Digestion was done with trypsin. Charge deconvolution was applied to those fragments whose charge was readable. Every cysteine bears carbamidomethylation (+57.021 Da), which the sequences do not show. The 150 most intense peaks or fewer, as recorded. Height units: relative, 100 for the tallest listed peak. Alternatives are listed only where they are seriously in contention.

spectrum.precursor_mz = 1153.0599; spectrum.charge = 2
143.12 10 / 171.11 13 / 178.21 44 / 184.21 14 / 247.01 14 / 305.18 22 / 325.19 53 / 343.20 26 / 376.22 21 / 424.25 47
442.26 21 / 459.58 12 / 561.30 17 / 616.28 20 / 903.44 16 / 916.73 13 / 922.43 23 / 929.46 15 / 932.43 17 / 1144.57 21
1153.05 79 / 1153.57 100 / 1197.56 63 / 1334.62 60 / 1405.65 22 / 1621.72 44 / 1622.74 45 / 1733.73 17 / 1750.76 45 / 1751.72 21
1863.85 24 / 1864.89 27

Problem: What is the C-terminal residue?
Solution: K (lysine).

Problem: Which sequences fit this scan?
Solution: GLATVIESEAHFQTEMANAGTK, near certain

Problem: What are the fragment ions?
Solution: 1153.05 precursor++ | 1197.56 y11 | 1334.62 y12 | 325.19 b4-H2O | 424.25 b5-H2O | 1750.76 y16 | 1621.72 y15 | 343.20 b4 | 1863.85 y17 | 922.43 y9 | 305.18 y3 | 1405.65 y13 | 376.22 y4 | 442.26 b5 | 1733.73 y16-NH3 | 932.43 y17++ | 561.30 y6 | 171.11 b2 | 143.12 a2